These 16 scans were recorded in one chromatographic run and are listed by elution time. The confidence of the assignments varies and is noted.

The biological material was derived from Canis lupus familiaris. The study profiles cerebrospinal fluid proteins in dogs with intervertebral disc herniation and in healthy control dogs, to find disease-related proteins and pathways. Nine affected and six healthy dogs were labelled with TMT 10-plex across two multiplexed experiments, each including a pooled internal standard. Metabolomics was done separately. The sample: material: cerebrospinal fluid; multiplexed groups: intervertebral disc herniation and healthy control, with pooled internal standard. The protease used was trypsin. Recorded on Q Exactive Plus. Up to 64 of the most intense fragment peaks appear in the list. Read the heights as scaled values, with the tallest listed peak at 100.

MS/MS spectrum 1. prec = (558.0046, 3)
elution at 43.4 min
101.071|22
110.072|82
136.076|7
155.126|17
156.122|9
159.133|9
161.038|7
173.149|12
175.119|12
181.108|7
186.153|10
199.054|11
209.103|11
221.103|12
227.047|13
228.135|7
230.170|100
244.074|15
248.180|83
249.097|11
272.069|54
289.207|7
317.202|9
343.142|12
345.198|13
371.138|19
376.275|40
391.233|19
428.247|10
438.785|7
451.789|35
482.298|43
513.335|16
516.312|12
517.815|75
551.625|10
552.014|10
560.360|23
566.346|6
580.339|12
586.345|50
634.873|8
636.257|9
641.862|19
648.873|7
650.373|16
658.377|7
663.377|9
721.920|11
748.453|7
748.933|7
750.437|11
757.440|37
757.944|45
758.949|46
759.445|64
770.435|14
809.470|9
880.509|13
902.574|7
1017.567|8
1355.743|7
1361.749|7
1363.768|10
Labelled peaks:
y1 +K[TMT6plex]	376.275
y2 +H	513.335
y4 +EQ	770.435
b1 +[TMT6plex]-S	317.202
b4 +LK[TMT6plex]D	902.574
b4(2+)	451.789
b5(2+) +E	516.312
b6(2+) +Q	580.339
b7(2+) +H	648.873
a1	289.207
imm Q	101.071
imm H	110.072
tag ion	230.170
Hits: {"[TMT6plex]-SLK[TMT6plex]DEQHK[TMT6plex]": "fair"}

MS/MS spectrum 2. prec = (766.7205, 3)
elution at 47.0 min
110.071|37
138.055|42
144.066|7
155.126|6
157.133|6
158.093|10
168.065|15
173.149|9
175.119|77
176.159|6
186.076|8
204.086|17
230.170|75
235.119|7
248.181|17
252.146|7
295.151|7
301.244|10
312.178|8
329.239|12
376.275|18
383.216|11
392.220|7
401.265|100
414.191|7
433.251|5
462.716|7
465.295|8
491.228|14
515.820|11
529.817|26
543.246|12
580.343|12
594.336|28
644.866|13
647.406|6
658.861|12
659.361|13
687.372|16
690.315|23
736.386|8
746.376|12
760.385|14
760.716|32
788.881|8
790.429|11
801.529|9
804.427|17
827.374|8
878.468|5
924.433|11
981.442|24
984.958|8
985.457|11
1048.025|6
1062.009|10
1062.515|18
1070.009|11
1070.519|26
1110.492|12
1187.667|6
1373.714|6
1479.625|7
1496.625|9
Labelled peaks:
y1 +R	175.119
y2 +H	312.178
y3 +A	383.216
y4 +C[Carbamidomethyl]	543.246
y5 +F	690.315
y6 +H	827.374
y6(2+)	414.191
y7 +P	924.433
y7(2+)	462.716
y8 +G	981.442
y8(2+)	491.228
y9 +E	1110.492
y12 +QEE	1496.625
y14(2+) +K[TMT6plex]D	984.958
b1 +[TMT6plex]-V	329.239
b3 +K[TMT6plex]D	801.529
b3(2+)	401.265
b4(2+) +Q	465.295
b5(2+) +E	529.817
b6 +E	1187.667
b6(2+)	594.336
b7(2+) +E	658.861
b8(2+) +G	687.372
b10(2+) +PH	804.427
y1-NH3	158.093
y2-NH3	295.151
a1	301.244
prec-H2O(3+)	760.385
prec-NH3(3+)	760.716
internal PH	235.119
imm H	110.071
tag ion	230.170
b7(2+) iso1	659.361
y14(2+) iso1	985.457
Hits: {"[TMT6plex]-VK[TMT6plex]DQEEEGPHFC[Carbamidomethyl]AHR picked at isotope +1": "firm"}
Formula: C93[13C]8H155N27[15N]2O30S
Theoretical neutral mass: 2296.1424 Da
Intensity explained: 67%

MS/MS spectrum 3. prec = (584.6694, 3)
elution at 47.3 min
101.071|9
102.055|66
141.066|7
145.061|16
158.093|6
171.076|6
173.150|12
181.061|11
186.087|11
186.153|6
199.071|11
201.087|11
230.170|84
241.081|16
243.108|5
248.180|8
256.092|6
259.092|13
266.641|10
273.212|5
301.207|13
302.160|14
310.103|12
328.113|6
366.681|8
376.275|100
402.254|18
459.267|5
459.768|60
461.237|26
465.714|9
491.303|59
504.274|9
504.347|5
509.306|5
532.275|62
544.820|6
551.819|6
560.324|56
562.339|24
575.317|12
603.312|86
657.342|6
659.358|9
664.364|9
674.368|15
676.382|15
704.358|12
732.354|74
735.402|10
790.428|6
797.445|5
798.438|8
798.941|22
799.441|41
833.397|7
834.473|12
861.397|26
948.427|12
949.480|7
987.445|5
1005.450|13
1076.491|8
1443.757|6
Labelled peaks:
y1 +K[TMT6plex]	376.275
y3 +C[Carbamidomethyl]Q	664.364
y4 +A	735.402
y5 +V	834.473
b3(2+) +[TMT6plex]-TK[TMT6plex]N[Deamidated]	402.254
b4(2+) +D	459.768
b5(2+) +V	509.306
b6(2+) +A	544.820
imm Q	101.071
tag ion	230.170
Hits: {"[TMT6plex]-TK[TMT6plex]N[Deamidated]DVAC[Carbamidomethyl]QK[TMT6plex]": "good"}
Formula: C66[13C]12H133N16[15N]3O23S
Theoretical neutral mass: 1750.9856 Da
Intensity explained: 25%

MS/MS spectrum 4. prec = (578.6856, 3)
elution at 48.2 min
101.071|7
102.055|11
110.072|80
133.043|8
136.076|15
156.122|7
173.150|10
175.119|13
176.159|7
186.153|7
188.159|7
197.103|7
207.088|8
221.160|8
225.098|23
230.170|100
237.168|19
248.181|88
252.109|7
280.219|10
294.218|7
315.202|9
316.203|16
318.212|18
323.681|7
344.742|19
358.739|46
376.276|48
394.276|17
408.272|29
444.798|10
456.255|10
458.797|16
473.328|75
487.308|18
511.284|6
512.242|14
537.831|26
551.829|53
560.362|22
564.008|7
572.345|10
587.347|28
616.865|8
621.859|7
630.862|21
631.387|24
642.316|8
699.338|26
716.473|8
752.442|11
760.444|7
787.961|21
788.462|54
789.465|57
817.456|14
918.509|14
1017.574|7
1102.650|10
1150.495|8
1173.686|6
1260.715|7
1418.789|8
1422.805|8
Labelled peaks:
y1 +K[TMT6plex]	376.276
y2 +P	473.328
y2(2+)	237.168
y3 +S	560.362
y4(2+) +A	316.203
y5 +E	760.444
y6 +G	817.456
y7 +T	918.509
y8 +V	1017.574
b1(2+) +[TMT6plex]-K[TMT6plex]	294.218
b2 +E	716.473
b2(2+)	358.739
b3(2+) +V	408.272
b4(2+) +T	458.797
b5(2+) +G	487.308
b6 +E	1102.650
b6(2+)	551.829
b7 +A	1173.686
b7(2+)	587.347
b8 +S	1260.715
b8(2+)	630.862
b8-H2O(2+)	621.859
prec-H2O(3+)	572.345
imm E	102.055
tag ion	230.170
Hits: {"[TMT6plex]-K[TMT6plex]EVTGEASPK[TMT6plex] picked at isotope +1": "firm"}
Formula: C68[13C]12H136N15[15N]3O23
Theoretical neutral mass: 1732.0339 Da
Intensity explained: 47%

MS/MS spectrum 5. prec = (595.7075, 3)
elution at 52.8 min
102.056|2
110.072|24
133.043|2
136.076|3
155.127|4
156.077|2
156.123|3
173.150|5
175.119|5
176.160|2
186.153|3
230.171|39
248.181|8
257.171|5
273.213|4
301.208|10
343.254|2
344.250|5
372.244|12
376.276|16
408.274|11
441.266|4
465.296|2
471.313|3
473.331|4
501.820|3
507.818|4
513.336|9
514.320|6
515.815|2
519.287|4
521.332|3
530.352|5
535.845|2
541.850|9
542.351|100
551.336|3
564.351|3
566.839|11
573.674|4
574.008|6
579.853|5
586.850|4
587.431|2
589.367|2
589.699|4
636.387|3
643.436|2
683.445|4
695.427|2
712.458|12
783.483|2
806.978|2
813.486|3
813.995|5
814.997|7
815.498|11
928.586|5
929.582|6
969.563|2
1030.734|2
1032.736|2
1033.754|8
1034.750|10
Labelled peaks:
y1 +K[TMT6plex]	376.276
y2 +H	513.336
y2(2+)	257.171
y4 +GL	683.445
y7 +NTA	969.563
b1 +[TMT6plex]-L	343.254
b3(2+) +K[TMT6plex]D	408.274
b4 +N	929.582
b4(2+)	465.296
b5(2+) +T	515.815
b6(2+) +A	551.336
b7(2+) +G	579.853
b8(2+) +L	636.387
prec-H2O(3+)	589.367
prec-NH3(3+)	589.699
imm H	110.072
tag ion	230.171
Hits: {"[TMT6plex]-LK[TMT6plex]DNTAGLHK[TMT6plex] picked at isotope +1": "firm"}
Formula: C71[13C]12H141N18[15N]3O21
Theoretical neutral mass: 1783.0925 Da
Intensity explained: 30%

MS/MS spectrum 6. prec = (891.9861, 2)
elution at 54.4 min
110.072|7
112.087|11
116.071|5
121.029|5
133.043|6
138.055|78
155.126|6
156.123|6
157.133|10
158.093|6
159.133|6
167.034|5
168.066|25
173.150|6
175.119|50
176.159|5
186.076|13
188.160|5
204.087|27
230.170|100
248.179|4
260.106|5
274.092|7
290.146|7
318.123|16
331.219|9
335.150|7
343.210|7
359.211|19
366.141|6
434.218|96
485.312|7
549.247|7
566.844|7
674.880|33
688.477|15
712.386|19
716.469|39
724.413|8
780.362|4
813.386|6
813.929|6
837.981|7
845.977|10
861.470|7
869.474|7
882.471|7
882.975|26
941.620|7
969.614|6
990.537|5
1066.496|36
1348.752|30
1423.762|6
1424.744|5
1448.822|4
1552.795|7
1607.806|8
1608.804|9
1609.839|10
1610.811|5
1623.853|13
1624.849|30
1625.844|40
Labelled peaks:
y1 +R	175.119
y2 +C[Carbamidomethyl]	335.150
y3 +V	434.218
y4 +D	549.247
y9	1066.496
y10 +K[TMT6plex]	1423.762
y10(2+)	712.386
b1 +[TMT6plex]-E	359.211
b2 +K[TMT6plex]	716.469
b5 +PGV	969.614
b5(2+)	485.312
b6(2+) +Y	566.844
b8 +TD	1348.752
b8(2+)	674.880
b9(2+) +V	724.413
y1-NH3	158.093
y2-NH3	318.123
a1	331.219
a2	688.477
a5	941.620
prec-H2O(2+)	882.471
prec-NH3(2+)	882.975
internal VC[Carbamidomethyl]	260.106
imm R-NH3	112.087
imm C(cam)	133.043
tag ion	230.170
Hits: {"[TMT6plex]-EK[TMT6plex]PGVYTDVC[Carbamidomethyl]R picked at isotope +1": "firm"}
Formula: C72[13C]8H130N18[15N]2O23S
Theoretical neutral mass: 1780.9548 Da
Intensity explained: 58%

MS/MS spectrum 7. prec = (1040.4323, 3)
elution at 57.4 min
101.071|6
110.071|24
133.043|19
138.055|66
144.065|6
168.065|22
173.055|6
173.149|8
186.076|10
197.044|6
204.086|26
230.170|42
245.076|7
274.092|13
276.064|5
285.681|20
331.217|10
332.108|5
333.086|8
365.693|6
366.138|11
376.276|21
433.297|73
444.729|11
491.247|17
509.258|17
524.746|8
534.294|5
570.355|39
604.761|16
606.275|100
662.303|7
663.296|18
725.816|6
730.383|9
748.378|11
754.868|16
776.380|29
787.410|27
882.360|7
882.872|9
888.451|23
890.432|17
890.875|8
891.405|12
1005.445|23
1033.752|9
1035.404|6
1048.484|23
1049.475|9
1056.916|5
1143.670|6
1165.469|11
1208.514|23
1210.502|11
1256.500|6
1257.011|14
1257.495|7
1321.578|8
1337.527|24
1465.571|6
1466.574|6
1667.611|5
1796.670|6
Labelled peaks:
y1 +K[TMT6plex]	376.276
y2 +G	433.297
y3 +H	570.355
y3(2+)	285.681
y4 +C[Carbamidomethyl]	730.383
y4(2+)	365.693
y5 +G	787.410
y6 +T	888.451
y6(2+)	444.729
y7 +C[Carbamidomethyl]	1048.484
y7(2+)	524.746
y8 +C[Carbamidomethyl]	1208.514
y8(2+)	604.761
y9 +L	1321.578
y10(2+) +E	725.816
y13(2+) +QSD	890.875
y16(2+) +C[Carbamidomethyl]GD	1056.916
y20(2+)	1256.500
b1 +[TMT6plex]-T	331.217
b2 +C[Carbamidomethyl]	491.247
b3 +N[Deamidated]	606.275
b4 +G	663.296
b5 +I	776.380
b6 +N	890.432
b7 +D	1005.445
b8 +C[Carbamidomethyl]	1165.469
b10 +GD	1337.527
b11 +Q	1465.571
b14 +SDE	1796.670
y13-NH3(2+)	882.360
prec-H2O(3+)	1033.752
internal N[Deamidated]G	173.055
internal DE	245.076
internal C[Carbamidomethyl]N[Deamidated]	276.064
internal SDE	332.108
internal C[Carbamidomethyl]N[Deamidated]G	333.086
imm Q	101.071
imm H	110.071
imm C(cam)	133.043
tag ion	230.170
y20(2+) iso1	1257.011
b11 iso1	1466.574
Hits: {"[TMT6plex]-TC[Carbamidomethyl]N[Deamidated]GINDC[Carbamidomethyl]GDQSDELC[Carbamidomethyl]C[Carbamidomethyl]TGC[Carbamidomethyl]HGK[TMT6plex] picked at isotope +2": "good"}
Formula: C114[13C]8H195N35[15N]2O48S5
Theoretical neutral mass: 3116.2768 Da
Intensity explained: 72%

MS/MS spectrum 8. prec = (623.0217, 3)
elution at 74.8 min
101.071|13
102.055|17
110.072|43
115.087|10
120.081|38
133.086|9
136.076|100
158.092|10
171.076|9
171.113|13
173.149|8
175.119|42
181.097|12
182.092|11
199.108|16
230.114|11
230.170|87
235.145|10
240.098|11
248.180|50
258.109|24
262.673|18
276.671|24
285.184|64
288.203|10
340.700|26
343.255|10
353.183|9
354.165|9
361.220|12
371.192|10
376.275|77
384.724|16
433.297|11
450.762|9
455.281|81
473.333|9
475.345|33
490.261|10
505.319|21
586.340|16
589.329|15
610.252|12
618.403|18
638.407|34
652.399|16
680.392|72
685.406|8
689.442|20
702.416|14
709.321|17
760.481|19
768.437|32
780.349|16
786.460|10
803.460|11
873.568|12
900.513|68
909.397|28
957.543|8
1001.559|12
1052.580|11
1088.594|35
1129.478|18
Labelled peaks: -
Hits: not identified

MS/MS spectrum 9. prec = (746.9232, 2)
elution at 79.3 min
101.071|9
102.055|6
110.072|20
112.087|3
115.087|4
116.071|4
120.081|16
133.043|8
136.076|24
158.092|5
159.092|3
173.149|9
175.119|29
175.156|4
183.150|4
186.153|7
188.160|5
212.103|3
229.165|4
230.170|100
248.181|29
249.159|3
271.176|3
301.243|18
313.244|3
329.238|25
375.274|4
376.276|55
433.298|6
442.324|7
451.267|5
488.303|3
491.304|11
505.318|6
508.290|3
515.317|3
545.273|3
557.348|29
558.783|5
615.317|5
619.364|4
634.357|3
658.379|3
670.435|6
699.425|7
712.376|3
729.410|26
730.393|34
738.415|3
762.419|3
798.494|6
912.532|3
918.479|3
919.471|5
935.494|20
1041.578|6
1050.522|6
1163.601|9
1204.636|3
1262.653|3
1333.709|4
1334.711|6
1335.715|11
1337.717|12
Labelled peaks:
y1 +R	175.119
y3 +YI	451.267
y7	935.494
y8 +D	1050.522
y9 +L	1163.601
b1 +[TMT6plex]-V	329.238
b2 +L	442.324
b3 +D	557.348
b4 +I	670.435
b5 +Q	798.494
b6 +N	912.532
b7 +E	1041.578
b8 +Y	1204.636
y1-NH3	158.092
y2-NH3	271.176
y7-NH3	918.479
a1	301.243
imm Q	101.071
imm E	102.055
imm R-NH3	112.087
imm Y	136.076
tag ion	230.170
Hits: {"[TMT6plex]-VLDIQNEYIR picked at isotope +1": "firm"}
Formula: C64[13C]4H111N16[15N]O20
Theoretical neutral mass: 1490.8296 Da
Intensity explained: 48%

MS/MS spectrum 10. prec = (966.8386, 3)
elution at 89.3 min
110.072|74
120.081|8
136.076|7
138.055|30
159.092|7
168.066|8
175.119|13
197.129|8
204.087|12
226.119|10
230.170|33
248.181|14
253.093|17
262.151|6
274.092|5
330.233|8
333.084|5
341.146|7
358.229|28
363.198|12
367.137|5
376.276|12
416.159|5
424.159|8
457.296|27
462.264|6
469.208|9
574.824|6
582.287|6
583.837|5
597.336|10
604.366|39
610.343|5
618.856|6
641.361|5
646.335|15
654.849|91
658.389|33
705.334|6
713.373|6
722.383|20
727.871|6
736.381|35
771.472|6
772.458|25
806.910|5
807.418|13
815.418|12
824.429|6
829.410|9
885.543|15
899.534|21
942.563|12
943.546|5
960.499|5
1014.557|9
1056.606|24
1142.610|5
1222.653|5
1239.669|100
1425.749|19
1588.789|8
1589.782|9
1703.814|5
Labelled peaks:
y1 +R	175.119
y2 +S	262.151
y3 +T	363.198
y4 +V	462.264
y6 +PV	658.389
y7 +L	771.472
y8 +Q	899.534
y9 +D	1014.557
y10 +Q	1142.610
y11 +P	1239.669
y12 +W	1425.749
y12(2+)	713.373
b1 +[TMT6plex]-Q	358.229
b2 +V	457.296
b3 +F	604.366
b5 +PA	772.458
b6 +L	885.543
b7 +G	942.563
b8 +N	1056.606
b9(2+) +H	597.336
b10(2+) +D	654.849
b11(2+) +Y	736.381
b12(2+) +W	829.410
y6-NH3	641.361
y11-NH3	1222.653
b10-NH3(2+)	646.335
b11-NH3(2+)	727.871
a1	330.233
prec-NH3(3+)	960.499
internal PV	197.129
internal PQ	226.119
internal HD	253.093
internal PQD	341.146
internal NHD	367.137
internal HDY	416.159
internal GNHD	424.159
internal PQDQL	582.287
imm H	110.072
imm F	120.081
imm Y	136.076
imm W	159.092
tag ion	230.170
Hits: {"[TMT6plex]-QVFPALGNHDYWPQDQLPVVTSR picked at isotope +2": "firm"}
Formula: C130[13C]4H199N34[15N]O37
Theoretical neutral mass: 2895.4871 Da
Intensity explained: 79%

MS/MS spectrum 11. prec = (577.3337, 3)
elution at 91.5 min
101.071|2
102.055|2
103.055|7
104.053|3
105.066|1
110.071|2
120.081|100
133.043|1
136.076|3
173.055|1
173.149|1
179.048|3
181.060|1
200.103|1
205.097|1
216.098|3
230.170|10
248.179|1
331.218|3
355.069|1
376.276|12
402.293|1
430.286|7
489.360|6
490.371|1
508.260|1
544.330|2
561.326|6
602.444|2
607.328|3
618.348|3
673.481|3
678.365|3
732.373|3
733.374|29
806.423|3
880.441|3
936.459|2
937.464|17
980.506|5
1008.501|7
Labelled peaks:
y1 +K[TMT6plex]	376.276
y2 +L	489.360
y3 +L	602.444
y4 +A	673.481
b2 +SQ	216.098
imm Q	101.071
imm E	102.055
tag ion	230.170
Hits: {"SQVDSLAQEVALLK[TMT6plex]": "fair"}

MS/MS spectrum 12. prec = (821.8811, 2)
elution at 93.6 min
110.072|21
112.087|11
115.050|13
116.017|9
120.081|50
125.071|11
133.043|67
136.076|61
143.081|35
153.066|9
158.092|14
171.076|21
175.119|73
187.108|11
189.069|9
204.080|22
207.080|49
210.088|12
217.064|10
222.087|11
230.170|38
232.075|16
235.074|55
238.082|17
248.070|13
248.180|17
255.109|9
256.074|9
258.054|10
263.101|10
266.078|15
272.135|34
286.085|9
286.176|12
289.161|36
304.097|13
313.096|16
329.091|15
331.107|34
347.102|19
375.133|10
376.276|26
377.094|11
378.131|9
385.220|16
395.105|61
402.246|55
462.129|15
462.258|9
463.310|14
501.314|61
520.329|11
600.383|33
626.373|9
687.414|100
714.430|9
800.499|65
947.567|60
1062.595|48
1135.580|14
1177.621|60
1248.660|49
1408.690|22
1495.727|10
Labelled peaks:
y1 +R	175.119
y2 +N	289.161
y3 +L	402.246
y4 +V	501.314
y5 +V	600.383
y6 +S	687.414
y7 +L	800.499
y8 +F	947.567
y9 +D	1062.595
y10 +D	1177.621
y11 +A	1248.660
y12 +C[Carbamidomethyl]	1408.690
y13 +S	1495.727
b2 +M[Oxidation]S	235.074
b3 +C[Carbamidomethyl]	395.105
y1-NH3	158.092
y2-NH3	272.135
y3-NH3	385.220
b2-CH4SO	171.076
b2-H2O	217.064
b3-CH4SO	331.107
b3-H2O	377.094
a2	207.080
internal SV	187.108
internal C[Carbamidomethyl]A-CO	204.080
internal C[Carbamidomethyl]A	232.075
internal SC[Carbamidomethyl]	248.070
internal DF	263.101
internal SVV	286.176
internal C[Carbamidomethyl]AD	347.102
internal DDF	378.131
internal C[Carbamidomethyl]ADD	462.129
imm R-NH3	112.087
imm F	120.081
imm C(cam)	133.043
Hits: {"M[Oxidation]SC[Carbamidomethyl]ADDFLSVVLNR": "firm"}
Formula: C68H111N19O24S2
Theoretical neutral mass: 1641.7491 Da
Intensity explained: 73%

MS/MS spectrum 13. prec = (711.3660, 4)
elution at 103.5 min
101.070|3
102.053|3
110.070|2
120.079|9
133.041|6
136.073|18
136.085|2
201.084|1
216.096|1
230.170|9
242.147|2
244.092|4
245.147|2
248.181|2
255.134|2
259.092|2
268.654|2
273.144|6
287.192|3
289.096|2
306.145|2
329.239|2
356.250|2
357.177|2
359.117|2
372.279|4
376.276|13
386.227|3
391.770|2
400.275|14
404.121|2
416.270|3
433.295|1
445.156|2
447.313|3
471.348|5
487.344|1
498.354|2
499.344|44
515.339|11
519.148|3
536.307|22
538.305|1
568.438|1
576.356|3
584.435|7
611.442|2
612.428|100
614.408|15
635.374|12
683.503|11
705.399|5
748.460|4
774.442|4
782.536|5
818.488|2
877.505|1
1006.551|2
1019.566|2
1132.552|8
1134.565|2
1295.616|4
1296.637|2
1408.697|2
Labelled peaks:
y1 +K[TMT6plex]	376.276
y2 +C[Carbamidomethyl]	536.307
y2(2+)	268.654
y3 +V	635.374
y4 +I	748.460
y5 +E	877.505
y6 +E	1006.551
b1 +[TMT6plex]-V	329.239
b2 +S	416.270
b3 +V	515.339
b4 +V	614.408
b5 +C[Carbamidomethyl]	774.442
b8 +QDD	1132.552
b9 +Y	1295.616
b10 +I	1408.697
a3	487.344
internal IQD	357.177
internal QDD	359.117
internal C[Carbamidomethyl]QD	404.121
internal DAEE	445.156
internal C[Carbamidomethyl]QDD	519.148
imm Q	101.070
imm Y	136.073
tag ion	230.170
Hits: {"[TMT6plex]-VSVVC[Carbamidomethyl]QDDYIIQDAEEIVC[Carbamidomethyl]K[TMT6plex] picked at isotope +1": "firm"}
Formula: C117[13C]8H203N27[15N]2O41S2
Theoretical neutral mass: 2840.4342 Da
Intensity explained: 35%

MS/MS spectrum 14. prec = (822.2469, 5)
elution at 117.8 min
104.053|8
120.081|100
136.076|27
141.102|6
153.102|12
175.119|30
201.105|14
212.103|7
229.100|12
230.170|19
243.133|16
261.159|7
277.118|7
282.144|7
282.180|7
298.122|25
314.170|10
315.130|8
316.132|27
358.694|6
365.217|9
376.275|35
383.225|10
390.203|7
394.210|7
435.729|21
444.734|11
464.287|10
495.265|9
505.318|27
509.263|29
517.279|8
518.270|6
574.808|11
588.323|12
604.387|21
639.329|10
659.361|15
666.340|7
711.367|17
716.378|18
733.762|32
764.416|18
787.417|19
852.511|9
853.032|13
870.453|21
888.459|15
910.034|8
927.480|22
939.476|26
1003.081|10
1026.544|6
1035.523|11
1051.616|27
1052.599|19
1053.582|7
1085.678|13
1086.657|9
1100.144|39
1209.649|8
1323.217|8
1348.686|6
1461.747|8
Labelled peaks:
y1 +R	175.119
y9	1085.678
y12(2+) +FNK[TMT6plex]	852.511
y13(2+) +D	910.034
y15(2+) +SV	1003.081
y16(2+) +P	1051.616
y17(2+) +P	1100.144
y17(3+)	733.762
y21(2+)	1323.217
b3 +[TMT6plex]-GTE	517.279
b4 +A	588.323
b5 +A	659.361
b6 +G	716.378
b7 +A	787.417
b8 +T	888.459
b9 +F	1035.523
b12 +LEA	1348.686
b8-H2O	870.453
internal PM-CO	201.105
internal PM	229.100
internal LE	243.133
internal FL	261.159
internal PPS	282.144
internal AIP	282.180
internal PMS-H2O	298.122
internal LEA	314.170
internal PMS	316.132
internal FLE	390.203
imm M	104.053
imm F	120.081
tag ion	230.170
Hits: {"[TMT6plex]-GTEAAGATFLEAIPMSMPPSVDFNK[TMT6plex]PFLIIIVDR picked at isotope +1": "good"}
Formula: C183[13C]8H303N41[15N]2O52S2
Theoretical neutral mass: 4105.2038 Da
Intensity explained: 55%

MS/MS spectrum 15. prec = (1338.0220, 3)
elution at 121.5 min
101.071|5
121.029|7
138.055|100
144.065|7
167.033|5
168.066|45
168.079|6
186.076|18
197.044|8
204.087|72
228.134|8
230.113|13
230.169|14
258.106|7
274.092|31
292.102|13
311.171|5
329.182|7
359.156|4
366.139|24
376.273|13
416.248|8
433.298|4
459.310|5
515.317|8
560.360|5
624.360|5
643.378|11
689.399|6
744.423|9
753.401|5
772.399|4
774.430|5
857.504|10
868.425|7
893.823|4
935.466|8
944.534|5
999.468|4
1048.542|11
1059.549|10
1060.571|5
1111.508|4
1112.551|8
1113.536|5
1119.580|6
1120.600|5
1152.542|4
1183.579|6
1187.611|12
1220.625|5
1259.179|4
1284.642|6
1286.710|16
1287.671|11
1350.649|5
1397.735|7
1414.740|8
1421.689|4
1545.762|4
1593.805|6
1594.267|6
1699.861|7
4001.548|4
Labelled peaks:
y1 +K[TMT6plex]	376.273
y3 +TM[Oxidation]	624.360
y4 +E	753.401
y5 +D	868.425
y6 +M	999.468
y7 +L	1112.551
y8 +A	1183.579
y9 +T	1284.642
y10 +L	1397.735
b1 +[TMT6plex]-W	416.248
b2 +V	515.317
b3 +Q	643.378
b4 +T	744.423
b5 +L	857.504
b6 +S	944.534
b7 +D	1059.549
b8 +Q	1187.611
b9 +V	1286.710
b10 +Q	1414.740
b13 +EGV	1699.861
y2-CH4SO	459.310
y3-CH4SO	560.360
y4-CH4SO	689.399
y6-CH4SO	935.466
internal VQT-H2O	311.171
internal VQT	329.182
internal TQE	359.156
imm Q	101.071
tag ion	230.169
Hits: {"[TMT6plex]-WVQTLSDQVQEGVLNTQVTQELTALMDETM[Oxidation]K[TMT6plex] picked at isotope +2": "good", "[TMT6plex]-WVQTLSDQVQEGVLN[Deamidated]TQVTQELTALMDETM[Oxidation]K[TMT6plex] picked at isotope +1": "speculative"}
Either deamidation, or the instrument picked a heavier isotope.
Formula: C167[13C]8H287N41[15N]2O59S2
Theoretical neutral mass: 4009.0430 Da
Intensity explained: 32%

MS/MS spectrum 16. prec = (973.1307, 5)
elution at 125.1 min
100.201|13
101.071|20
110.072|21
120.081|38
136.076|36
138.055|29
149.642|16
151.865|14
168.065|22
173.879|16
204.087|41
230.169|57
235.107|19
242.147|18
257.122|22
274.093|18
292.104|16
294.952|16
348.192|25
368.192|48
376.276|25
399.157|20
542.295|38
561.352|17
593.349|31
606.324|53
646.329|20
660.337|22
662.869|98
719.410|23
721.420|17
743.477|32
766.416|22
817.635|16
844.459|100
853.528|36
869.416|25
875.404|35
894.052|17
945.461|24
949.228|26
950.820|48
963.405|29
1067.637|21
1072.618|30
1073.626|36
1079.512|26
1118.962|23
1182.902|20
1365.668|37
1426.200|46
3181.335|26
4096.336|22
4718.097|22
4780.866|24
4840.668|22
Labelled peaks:
y1 +K[TMT6plex]	376.276
y3 +AN	561.352
y21(3+)	950.820
b4	660.337
b6 +IA	844.459
imm Q	101.071
imm F	120.081
imm Y	136.076
tag ion	230.169
Hits: {"[TMT6plex]-VESDIAPAAQLLIYAILPN[Deamidated]GEIVADTEK[TMT6plex]LEIENC[Carbamidomethyl]FANK[TMT6plex] picked at isotope +1": "tentative", "[TMT6plex]-VESDIAPAAQLLIYAILPNGEIVADTEK[TMT6plex]LEIEN[Deamidated]C[Carbamidomethyl]FANK[TMT6plex] picked at isotope +1": "speculative"}